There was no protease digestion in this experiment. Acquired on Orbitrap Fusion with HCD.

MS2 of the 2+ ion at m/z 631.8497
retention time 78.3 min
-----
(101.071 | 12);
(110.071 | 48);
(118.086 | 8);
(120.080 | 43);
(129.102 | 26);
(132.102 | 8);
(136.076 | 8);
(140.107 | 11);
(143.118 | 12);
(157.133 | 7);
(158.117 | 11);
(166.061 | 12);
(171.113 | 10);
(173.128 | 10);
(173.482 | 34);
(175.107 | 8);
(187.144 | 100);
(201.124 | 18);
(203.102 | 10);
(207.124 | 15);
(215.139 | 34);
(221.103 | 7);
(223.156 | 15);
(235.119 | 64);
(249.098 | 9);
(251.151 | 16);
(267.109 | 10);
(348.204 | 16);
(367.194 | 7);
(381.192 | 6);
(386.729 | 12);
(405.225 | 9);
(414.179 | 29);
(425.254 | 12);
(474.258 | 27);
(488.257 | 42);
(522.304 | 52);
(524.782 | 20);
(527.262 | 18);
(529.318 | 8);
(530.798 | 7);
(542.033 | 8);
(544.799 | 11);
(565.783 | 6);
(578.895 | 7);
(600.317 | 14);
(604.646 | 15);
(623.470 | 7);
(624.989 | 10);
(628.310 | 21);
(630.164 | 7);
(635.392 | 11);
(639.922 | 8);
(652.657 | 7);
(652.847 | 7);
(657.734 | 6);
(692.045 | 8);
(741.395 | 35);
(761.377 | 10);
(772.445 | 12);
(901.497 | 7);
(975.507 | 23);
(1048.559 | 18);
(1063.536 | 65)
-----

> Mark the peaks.
110.071: imm H, 118.086: y1, 120.080: imm F, 143.118: internal-IG-CO, 171.113: internal-IG, 175.107: y2, 187.144: a2, 207.124: internal-PH-CO, 215.139: b2, 223.156: internal-HL-CO, 235.119: internal-PH, 249.098: internal-EH-H2O, 251.151: internal-HL, 267.109: internal-EH, 348.204: internal-HLP, 386.729: y7++, 405.225: internal-PHIG, 414.179: internal-FEH, 425.254: y4, 488.257: b8++, 522.304: y5, 524.782: y9++, 527.262: internal-LFEH, 544.799: b9++, 600.317: a5, 628.310: b5, 635.392: y6, 741.395: b6, 772.445: y7, 901.497: y8, 975.507: b8, 1048.559: y9

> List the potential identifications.
TLFEHLPHIGV (confidence 0.99)